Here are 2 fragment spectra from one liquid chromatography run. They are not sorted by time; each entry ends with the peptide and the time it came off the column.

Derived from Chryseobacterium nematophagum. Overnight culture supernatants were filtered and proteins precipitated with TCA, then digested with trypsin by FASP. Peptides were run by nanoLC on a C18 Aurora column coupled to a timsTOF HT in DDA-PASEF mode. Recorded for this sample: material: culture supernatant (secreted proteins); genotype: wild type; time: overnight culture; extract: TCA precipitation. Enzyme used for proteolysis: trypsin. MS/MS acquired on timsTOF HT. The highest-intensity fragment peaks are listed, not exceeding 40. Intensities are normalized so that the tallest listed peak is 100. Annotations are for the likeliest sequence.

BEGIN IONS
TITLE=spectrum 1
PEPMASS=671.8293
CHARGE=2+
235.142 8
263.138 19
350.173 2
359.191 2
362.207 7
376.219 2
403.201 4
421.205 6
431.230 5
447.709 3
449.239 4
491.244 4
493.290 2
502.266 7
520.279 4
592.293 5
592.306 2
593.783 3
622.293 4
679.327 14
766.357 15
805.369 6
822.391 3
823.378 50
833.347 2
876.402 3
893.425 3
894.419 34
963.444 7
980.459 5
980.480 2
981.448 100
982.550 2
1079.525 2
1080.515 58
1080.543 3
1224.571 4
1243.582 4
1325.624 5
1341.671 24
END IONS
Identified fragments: y(3) +QTK 376.219; y(4) +N[+0.9840] 491.244; y(5) +T 592.293; y(6) +S 679.327; y(7) +S 766.357; y(8) +G 823.378; y(9) +A 894.419; y(9)(2+) 447.709; y(10) +S 981.448; y(11) +V 1080.515; y(12) +Y 1243.582; y(12)(2+) 622.293; b(2) +VY 263.138; b(3) +V 362.207; b(4) +S 449.239; b(5) +A 520.279; y(3)-NH3 359.191; y(8)-H2O 805.369; y(9)-H2O 876.402; y(10)-H2O 963.444; b(4)-H2O 431.230; b(5)-H2O 502.266; a(2) 235.142; int. YVS 350.173; int. YVSA 421.205
Interpretation: VYVSAGSSTN[+0.9840]QTK
Confidence in the match: 0.90
Other contenders: VYVSAGSSTNQ[+0.9840]TK (0.05)
These differ only in where the modification sits.
RT: 19.8 min

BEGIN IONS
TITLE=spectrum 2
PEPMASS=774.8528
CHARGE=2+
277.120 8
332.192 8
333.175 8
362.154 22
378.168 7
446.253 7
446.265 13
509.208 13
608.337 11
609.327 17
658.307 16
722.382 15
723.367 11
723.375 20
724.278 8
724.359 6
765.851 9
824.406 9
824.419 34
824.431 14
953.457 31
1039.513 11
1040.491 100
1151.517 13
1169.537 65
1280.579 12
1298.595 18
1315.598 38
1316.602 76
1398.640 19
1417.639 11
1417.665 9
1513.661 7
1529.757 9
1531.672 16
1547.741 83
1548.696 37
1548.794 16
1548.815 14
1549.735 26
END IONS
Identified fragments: y(3) +N[+0.9840]AK 333.175; y(4) +L 446.265; y(5) +Y 609.327; y(6) +N 723.367; y(7) +T 824.419; y(8) +Q[+0.9840] 953.457; y(9) +S 1040.491; y(10) +E 1169.537; y(11) +F 1316.602; y(12) +T 1417.639; b(4) 509.208; y(10)-H2O 1151.517; y(11)-H2O 1298.595; b(3)-H2O 362.154; prec-H2O(2+) 765.851; prec 1548.696; int. FE 277.120; int. TFE 378.168
Interpretation: MTFESQ[+0.9840]TNYLN[+0.9840]AK
Confidence in the match: 0.90
Other contenders: MTFESQ[+0.9840]TN[+0.9840]YLNAK (0.05)
These differ only in where the modification sits.
RT: 36.9 min